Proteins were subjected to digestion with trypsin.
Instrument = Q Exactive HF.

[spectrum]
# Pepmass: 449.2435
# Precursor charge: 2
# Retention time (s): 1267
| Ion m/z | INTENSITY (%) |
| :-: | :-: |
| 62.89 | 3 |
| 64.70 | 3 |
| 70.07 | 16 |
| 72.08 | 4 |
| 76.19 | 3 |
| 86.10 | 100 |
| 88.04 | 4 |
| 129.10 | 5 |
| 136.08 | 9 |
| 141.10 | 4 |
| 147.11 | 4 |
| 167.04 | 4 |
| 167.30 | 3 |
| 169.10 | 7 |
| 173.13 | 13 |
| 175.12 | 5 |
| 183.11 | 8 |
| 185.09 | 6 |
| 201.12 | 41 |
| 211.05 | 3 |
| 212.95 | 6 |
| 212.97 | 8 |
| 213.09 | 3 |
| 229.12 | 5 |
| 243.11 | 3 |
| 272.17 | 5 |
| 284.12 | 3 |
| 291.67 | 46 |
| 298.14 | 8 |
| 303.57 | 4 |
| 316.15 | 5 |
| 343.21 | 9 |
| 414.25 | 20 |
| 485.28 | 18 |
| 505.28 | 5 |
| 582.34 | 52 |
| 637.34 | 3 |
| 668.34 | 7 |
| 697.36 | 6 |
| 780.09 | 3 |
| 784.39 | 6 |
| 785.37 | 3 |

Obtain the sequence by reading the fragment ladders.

Precursor m/z = 449.2435, charge = 2+, neutral mass = 896.472 Da.

The y series is read from the C-terminus and starts from water plus a proton (19.018):
y1 175.12: +156.10 = R
y2 272.17: +97.05 = P
y3 343.21: +71.04 = A
y4 414.25: +71.04 = A
y5 485.28: +71.03 = A
y6 582.34: +97.06 = P
y7 697.36: +115.02 = D
y8 784.39: +87.03 = S
MH+ - last y ion: 113.09 = L/I

b series, read from the N-terminus, starting from a proton (1.007):
b2 201.12: +200.11 = a gap that could be L/I + S, or T + V
b3 316.15: +115.03 = D

The matched peptide is LSDPAAAPR, calculated mass 896.472 Da. The mass differences alone cannot distinguish L from I.

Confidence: almost certain, 99%
Annotation: 175.12 -> y1 | 272.17 -> y2 | 343.21 -> y3 | 414.25 -> y4 | 485.28 -> y5 | 582.34 -> y6 | 291.67 -> y6 2+ | 697.36 -> y7 | 784.39 -> y8 | 201.12 -> b2 | 316.15 -> b3 | 183.11 -> b2-H2O | 298.14 -> b3-H2O | 173.13 -> a2 | 141.10 -> int. PA-CO | 169.10 -> int. PA | 185.09 -> int. DP-CO | 213.09 -> int. DP | 284.12 -> int. DPA | 70.07 -> immonium P | 86.10 -> immonium L/I | 88.04 -> immonium D